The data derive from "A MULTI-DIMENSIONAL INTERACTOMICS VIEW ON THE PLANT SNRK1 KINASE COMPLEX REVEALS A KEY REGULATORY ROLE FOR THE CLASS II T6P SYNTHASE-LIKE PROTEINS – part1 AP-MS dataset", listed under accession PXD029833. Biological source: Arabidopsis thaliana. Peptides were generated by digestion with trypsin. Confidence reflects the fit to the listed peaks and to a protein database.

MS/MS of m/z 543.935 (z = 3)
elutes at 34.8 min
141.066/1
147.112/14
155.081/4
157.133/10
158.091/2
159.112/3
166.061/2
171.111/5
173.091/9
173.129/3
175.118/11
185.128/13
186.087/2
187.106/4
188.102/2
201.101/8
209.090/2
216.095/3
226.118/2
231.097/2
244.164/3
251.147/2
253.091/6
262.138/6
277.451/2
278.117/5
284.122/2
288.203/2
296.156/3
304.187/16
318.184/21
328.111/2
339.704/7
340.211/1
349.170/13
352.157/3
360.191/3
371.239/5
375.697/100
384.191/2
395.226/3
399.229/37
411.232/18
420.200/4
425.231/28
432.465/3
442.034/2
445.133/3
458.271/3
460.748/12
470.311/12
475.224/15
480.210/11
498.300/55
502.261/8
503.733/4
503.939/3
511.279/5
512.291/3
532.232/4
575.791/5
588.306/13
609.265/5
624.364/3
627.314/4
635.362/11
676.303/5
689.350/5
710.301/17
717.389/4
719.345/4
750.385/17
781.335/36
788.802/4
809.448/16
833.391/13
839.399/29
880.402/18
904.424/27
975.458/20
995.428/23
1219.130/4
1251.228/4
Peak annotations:
- 147.112: y1 +K
- 262.138: y2 +D
- 349.170: y3 +S
- 480.210: y4 +M
- 710.301: y6 +TE
- 781.335: y7 +A
- 880.402: y8 +V
- 995.428: y9 +D
- 399.229: b3 +RLE
- 498.300: b4 +V
- 635.362: b5 +H
- 318.184: b5++
- 750.385: b6 +D
- 375.697: b6++
- 425.231: b7++ +V
- 460.748: b8++ +A
- 575.791: b10++ +TE
- 502.261: b9-H2O++
- 371.239: a3
- 155.081: int(AT-H2O)
- 171.111: int(VA)
- 173.091: int(AT)
- 231.097: int(TE)
- 253.091: int(HD)
Interpretation: RLEVHDVATEMSDK
Confidence: confident
PTMs: none
Elemental formula: C67H112N20O25S
Explained intensity: 56%
Backbone bonds with an ion: 10 of 13